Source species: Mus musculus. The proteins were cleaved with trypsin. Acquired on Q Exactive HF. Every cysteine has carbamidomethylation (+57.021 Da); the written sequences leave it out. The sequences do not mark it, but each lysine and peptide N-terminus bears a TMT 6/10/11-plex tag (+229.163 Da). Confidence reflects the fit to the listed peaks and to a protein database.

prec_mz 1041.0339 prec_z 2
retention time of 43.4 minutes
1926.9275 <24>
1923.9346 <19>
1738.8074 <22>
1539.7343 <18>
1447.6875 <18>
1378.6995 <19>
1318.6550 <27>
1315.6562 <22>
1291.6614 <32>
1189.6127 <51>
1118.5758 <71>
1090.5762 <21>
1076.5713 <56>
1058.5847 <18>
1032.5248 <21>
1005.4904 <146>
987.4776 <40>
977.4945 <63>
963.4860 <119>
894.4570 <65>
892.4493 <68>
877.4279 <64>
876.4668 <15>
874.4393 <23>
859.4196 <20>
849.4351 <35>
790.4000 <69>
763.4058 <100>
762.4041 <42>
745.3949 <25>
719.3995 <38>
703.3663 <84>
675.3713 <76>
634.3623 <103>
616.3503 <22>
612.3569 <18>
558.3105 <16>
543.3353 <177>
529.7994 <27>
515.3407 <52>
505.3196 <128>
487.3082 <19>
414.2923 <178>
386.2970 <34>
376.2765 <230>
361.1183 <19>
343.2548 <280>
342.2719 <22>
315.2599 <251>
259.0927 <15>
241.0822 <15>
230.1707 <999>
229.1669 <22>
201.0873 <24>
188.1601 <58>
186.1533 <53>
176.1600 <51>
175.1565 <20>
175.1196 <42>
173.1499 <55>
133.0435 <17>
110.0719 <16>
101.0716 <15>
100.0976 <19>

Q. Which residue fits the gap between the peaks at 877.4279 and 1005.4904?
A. Delta = 128.0625; match: glutamine (Q) (residue mass 128.0586).

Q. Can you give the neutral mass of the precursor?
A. Using (m/z − 1.00728) × 2, the mass is 2080.053 Da.

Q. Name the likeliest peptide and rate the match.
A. {"IAECSSQLAEEEEK": "99%"}

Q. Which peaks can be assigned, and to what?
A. [(101.0716, "Imm-Q"), (133.0435, "Imm-C(cam)"), (201.0873, "internal AE"), (230.1707, "tag ion"), (241.0822, "internal EE-H2O"), (259.0927, "internal EE"), (315.2599, "a1"), (343.2548, "b1"), (361.1183, "internal AEC"), (376.2765, "y1"), (386.2970, "a2"), (414.2923, "b2"), (487.3082, "y2-H2O"), (505.3196, "y2"), (515.3407, "a3"), (543.3353, "b3"), (616.3503, "y3-H2O"), (634.3623, "y3"), (675.3713, "a4"), (703.3663, "b4"), (745.3949, "y4-H2O"), (762.4041, "a5"), (763.4058, "y4"), (790.4000, "b5"), (849.4351, "a6"), (859.4196, "b6-H2O"), (874.4393, "y5-H2O"), (877.4279, "b6"), (892.4493, "y5"), (963.4860, "y6"), (977.4945, "a7"), (987.4776, "b7-H2O"), (1005.4904, "b7"), (1032.5248, "precursor-NH3²⁺"), (1076.5713, "y7"), (1090.5762, "a8"), (1118.5758, "b8"), (1189.6127, "b9"), (1291.6614, "y9"), (1318.6550, "b10"), (1378.6995, "y10"), (1447.6875, "b11"), (1738.8074, "y13")]

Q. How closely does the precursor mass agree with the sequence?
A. The m/z calculates to 1041.0273, so the error is +6.4 ppm.